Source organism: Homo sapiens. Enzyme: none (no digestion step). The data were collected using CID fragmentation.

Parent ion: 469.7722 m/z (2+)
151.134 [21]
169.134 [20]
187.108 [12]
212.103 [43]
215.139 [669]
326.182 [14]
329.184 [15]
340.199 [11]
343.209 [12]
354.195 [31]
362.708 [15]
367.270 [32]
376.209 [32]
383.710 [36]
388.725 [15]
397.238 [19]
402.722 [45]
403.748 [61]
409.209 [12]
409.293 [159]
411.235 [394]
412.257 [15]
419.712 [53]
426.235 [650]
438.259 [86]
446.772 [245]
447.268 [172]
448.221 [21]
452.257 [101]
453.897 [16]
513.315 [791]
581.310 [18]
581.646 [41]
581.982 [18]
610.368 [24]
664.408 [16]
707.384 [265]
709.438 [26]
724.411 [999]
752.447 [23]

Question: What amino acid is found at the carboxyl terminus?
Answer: V (valine).

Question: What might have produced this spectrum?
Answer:
1. SVRAVPNPV - 98%

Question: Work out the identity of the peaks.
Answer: b7 at 724.411; b5 at 513.315; y2 at 215.139; y4 at 426.235; b8++ at 411.235; b7-NH3 at 707.384; b8-NH3++ at 402.722; internal PN at 212.103; b7-NH3++ at 354.195; b6 at 610.368; y7 at 752.447; y3 at 329.184; b7++ at 362.708; b3-NH3 at 326.182; b3 at 343.209; b2 at 187.108; y4-NH3 at 409.209

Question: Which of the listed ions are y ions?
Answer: y2, y3, y4 and y7.